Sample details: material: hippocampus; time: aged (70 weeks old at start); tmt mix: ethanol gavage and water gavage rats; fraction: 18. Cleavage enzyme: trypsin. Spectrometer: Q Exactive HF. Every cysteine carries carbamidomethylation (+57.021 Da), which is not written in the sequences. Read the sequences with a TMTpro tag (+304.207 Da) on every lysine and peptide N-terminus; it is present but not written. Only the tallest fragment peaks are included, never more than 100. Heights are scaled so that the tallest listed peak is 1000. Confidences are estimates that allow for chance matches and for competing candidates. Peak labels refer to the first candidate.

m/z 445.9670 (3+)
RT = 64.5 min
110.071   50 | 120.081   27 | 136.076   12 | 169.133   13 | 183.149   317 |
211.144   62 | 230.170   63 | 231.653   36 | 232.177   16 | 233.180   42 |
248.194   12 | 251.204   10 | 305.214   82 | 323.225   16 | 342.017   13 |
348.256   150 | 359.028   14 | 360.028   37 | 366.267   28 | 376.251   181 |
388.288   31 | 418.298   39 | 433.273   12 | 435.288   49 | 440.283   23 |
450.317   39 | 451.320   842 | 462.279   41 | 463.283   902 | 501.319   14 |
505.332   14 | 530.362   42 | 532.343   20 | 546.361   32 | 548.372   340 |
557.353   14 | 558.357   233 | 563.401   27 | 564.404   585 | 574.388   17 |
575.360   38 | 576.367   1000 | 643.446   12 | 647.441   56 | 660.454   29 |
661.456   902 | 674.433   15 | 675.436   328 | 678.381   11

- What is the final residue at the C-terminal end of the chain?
  Lysine, i.e. K.

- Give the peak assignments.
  {"183.149": "int PL-28", "211.144": "int PL", "305.214": "whole tag", "348.256": "a1", "376.251": "b1", "435.288": "a2", "451.320": "y1", "463.283": "b2", "548.372": "a3", "558.357": "b3-18", "564.404": "y2", "576.367": "b3", "643.446": "y3-18", "647.441": "a4", "661.456": "y3", "675.436": "b4"}

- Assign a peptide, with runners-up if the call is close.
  {"ASIVPLK": "high, 98%"}